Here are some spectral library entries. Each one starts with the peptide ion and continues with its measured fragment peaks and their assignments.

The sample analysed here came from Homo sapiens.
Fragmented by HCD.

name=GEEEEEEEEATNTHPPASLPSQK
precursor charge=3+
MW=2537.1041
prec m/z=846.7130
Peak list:
(102.056,40) <imm(E)>
(110.072,11) <imm(H)>
(115.087,9)
(129.103,16) <y1-H2O>
(136.076,26)
(141.066,17)
(159.077,47) <a2>
(185.165,15)
(187.072,100) <b2>
(213.088,17)
(215.139,16)
(227.103,14)
(231.096,21) <internal-EE-CO>
(241.082,57) <internal-EE-H2O>
(243.134,18)
(259.093,86) <internal-EE>
(296.198,19)
(298.104,19) <b3-H2O>
(316.114,42) <b3>
(352.116,16)
(370.127,35) <internal-EEE-H2O>
(388.135,24) <internal-EEE>
(427.145,22) <b4-H2O>
(445.153,24) <b4>
(459.256,55) <y4>
(574.197,17) <b5>
(638.831,15) <y12++>
(643.335,15)
(689.360,28) <y13++>
(689.860,29) <y13++ isotope>
(724.888,33) <y14++>
(725.376,18)
(728.318,44)
(789.400,45) <y15++>
(799.360,29)
(835.029,16)
(841.370,15)
(844.923,14) <y16-H2O++>
(848.367,74)
(848.869,86)
(853.918,61) <y16++>
(909.444,20) <y17-H2O++>
(909.934,15) <y17-NH3++>
(918.447,66) <y17++>
(924.521,77) <y9>
(928.396,21)
(966.450,14)
(974.455,24) <y18-NH3++>
(982.962,66) <y18++>
(995.436,27)
(1038.976,19) <y19-NH3++>
(1044.971,19)
(1047.489,45) <y19++>
(1048.475,18)
(1057.443,17)
(1094.506,16)
(1103.497,18) <y20-NH3++>
(1109.505,76)
(1112.004,34) <y20++>
(1112.521,26)
(1119.527,16)
(1120.533,18)
(1166.039,17)
(1176.525,17) <y21++>
Match probability: 0.99